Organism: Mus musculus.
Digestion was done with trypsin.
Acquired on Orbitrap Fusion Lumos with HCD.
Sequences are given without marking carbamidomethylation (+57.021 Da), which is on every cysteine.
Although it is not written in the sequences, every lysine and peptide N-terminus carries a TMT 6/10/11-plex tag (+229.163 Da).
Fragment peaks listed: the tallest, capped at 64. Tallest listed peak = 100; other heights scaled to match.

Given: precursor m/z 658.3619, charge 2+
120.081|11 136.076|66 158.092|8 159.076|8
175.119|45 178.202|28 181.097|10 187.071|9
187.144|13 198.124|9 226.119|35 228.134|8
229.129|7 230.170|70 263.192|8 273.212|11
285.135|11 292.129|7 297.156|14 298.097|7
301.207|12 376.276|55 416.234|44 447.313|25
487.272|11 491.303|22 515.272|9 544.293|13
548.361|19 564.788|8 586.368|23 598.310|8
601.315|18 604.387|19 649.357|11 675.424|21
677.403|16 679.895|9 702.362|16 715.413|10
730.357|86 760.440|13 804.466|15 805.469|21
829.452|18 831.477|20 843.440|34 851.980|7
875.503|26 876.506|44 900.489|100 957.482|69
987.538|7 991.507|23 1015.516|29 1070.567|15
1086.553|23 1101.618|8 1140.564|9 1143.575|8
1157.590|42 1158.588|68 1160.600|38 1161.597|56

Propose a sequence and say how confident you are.
ADAGGELNLAR (prob. 99%)

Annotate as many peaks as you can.
175.12 y1
586.37 y5
715.41 y6
829.45 y8
900.49 y9
1015.52 y10
301.21 b1
416.23 b2
487.27 b3
544.29 b4
601.32 b5
730.36 b6
843.44 b7
957.48 b8
1070.57 b9
158.09 y1-NH3
229.13 y2-NH3
273.21 a1
702.36 a6
649.36 p-H2O²⁺
230.17 whole tag

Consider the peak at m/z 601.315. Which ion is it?
That peak, m/z 601.315, is b5: the first 5 residues (ADAGG), charge 1+.

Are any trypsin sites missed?
Zero.

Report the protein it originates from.
Acyl-coenzyme A thioesterase 2, mitochondrial (Acot2, Q9QYR9), residues 95 to 105.

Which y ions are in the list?
y1, y5, y6, y8, y9 and y10.